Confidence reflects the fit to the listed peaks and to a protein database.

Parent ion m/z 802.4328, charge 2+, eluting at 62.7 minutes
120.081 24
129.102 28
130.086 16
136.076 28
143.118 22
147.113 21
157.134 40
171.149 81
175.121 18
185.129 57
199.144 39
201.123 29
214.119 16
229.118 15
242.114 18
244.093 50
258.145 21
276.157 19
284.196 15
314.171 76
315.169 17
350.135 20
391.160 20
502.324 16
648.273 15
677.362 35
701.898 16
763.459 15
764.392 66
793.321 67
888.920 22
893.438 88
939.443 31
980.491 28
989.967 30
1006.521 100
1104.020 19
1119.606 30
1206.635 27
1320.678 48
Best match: ALVNSLLESPEYLR - strong
PTMs: none
Molecular formula: C72H118N18O23
Calculated monoisotopic mass: 1602.8617 Da
Mass error: -6.7 ppm
Protein match: SHSP domain-containing protein (PSYICH_LOCUS5132, A0A9P0GBV1)
Organism: Psylliodes chrysocephalus
Specificity: one end was not made by the enzyme
Order taken from the database: A1-L2, P10-L13
Peak annotations:
y1 +R 175.121
y5 677.362
y6 +S 764.392
y7 +E 893.438
y8 +L 1006.521
y9 +L 1119.606
y10 +S 1206.635
y11 +N 1320.678
b2 +AL 185.129
b3 +V 284.196
a2 157.134
int. SL 201.123
int. VN 214.119
int. NSL 315.169
immonium Y 136.076

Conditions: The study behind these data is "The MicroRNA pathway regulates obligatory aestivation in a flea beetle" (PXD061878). The sample was taken from Psylliodes chrysocephalus. The sample: material: whole body, adult females (pool of 4). Digestion protease: trypsin. Acquisition details: instrument Q Exactive, fragmentation HCD.